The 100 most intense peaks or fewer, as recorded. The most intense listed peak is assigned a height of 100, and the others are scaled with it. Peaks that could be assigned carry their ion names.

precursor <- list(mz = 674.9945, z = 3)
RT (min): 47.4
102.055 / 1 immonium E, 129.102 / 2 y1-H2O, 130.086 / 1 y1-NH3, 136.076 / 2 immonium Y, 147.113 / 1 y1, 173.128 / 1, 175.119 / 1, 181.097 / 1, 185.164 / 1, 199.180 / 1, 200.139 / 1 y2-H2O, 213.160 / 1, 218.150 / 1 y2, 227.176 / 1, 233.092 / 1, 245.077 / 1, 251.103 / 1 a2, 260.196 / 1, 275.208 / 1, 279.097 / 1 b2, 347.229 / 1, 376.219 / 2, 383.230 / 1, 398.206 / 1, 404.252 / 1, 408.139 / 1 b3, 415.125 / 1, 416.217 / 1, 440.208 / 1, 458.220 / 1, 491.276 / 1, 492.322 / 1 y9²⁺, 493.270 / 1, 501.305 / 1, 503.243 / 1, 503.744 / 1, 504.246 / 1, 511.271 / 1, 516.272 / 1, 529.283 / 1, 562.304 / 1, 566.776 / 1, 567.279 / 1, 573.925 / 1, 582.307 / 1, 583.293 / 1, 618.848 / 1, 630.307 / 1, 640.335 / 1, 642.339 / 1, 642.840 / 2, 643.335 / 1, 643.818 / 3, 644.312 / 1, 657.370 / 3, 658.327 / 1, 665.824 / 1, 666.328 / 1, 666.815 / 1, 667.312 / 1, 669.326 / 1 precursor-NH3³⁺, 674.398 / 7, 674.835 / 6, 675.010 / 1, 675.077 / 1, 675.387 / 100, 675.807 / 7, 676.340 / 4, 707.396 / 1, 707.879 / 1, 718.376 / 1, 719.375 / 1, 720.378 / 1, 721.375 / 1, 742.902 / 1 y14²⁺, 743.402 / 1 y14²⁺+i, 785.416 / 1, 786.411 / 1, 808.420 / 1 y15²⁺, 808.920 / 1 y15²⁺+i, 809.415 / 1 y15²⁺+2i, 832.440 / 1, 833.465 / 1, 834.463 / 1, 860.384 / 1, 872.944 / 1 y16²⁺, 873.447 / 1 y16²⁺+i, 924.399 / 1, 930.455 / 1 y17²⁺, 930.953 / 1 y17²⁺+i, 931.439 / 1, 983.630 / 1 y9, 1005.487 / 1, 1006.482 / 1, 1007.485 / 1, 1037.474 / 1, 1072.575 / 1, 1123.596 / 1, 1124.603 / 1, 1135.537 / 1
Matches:
- YDEMADEADPVKKEAIAK [45%]
- YDEMADEADPVKKEALAK [45%]
I/L variants: identical fragment masses.

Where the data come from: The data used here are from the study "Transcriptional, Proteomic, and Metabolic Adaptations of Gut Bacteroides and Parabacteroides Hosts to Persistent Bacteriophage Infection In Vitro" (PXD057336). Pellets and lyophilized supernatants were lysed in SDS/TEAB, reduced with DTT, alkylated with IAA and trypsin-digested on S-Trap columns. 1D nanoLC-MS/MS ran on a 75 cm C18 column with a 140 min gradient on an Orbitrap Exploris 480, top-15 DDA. The digestion used trypsin. Acquisition details: instrument Orbitrap Exploris 480, fragmentation HCD.